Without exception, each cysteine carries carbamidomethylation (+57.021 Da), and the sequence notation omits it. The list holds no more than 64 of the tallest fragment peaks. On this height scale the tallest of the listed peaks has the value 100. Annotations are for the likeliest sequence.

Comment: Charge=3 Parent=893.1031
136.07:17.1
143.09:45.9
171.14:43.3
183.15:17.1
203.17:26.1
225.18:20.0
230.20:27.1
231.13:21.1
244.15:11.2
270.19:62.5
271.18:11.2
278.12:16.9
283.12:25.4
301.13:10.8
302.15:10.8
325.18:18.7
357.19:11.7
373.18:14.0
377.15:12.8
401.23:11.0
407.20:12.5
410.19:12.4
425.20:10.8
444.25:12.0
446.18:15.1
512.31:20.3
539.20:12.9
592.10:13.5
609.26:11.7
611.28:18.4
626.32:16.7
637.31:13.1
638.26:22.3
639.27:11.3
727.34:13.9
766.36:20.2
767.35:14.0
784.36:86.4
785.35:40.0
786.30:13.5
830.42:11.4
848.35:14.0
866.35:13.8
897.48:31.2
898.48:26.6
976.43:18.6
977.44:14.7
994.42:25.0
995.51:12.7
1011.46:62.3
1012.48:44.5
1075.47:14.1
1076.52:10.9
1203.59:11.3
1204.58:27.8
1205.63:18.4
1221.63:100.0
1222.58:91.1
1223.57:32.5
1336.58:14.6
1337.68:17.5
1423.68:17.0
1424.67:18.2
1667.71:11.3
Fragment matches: y4 512.31, y5 +N 626.32, y6 +T 727.34, y7 +G 784.36, y8 +L 897.48, y11 +PIN 1221.63, y12 +D 1336.58, y13 +S 1423.68, b2 +GI 171.14, b3 +V 270.19, b4 +M 401.23, b8 848.35, b18++ 976.43, y3-H2O 357.19, y5-NH3 609.26, y7-H2O 766.36, y11-H2O 1203.59, b8-H2O 830.42, a2 143.09, a4 373.18, a5 444.25, b9-NH3 or y9-NH3 994.42, b9 or y9 1011.46, y21++ or y11-NH3 1204.58, immonium Y 136.07, y7 13C 785.35, y11 13C 1222.58, y13 13C 1424.67
Best hit: GIVMATQFYNESDPINLGTNHEVK
Reliability: 99%
Competing matches: none
Mods: none
Formula: C117H181N31O39S
Calculated mass: 2676.2854 Da
Explained intensity: 59%
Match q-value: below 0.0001
Protein: GDP-L-fucose synthase (fcl, Q118X7)
Order not fixed by the main ion series: G1-I2, A5-F8, Y9-E11, P14-N16, H21-K24

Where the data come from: Species sampled: Trichodesmium erythraeum IMS101. Experimental condition: strain: IMS101. Protein cleavage by trypsin. Measurements were performed with Orbitrap Fusion as the instrument. Fragment masses are of low resolution, good to about 0.5 m/z.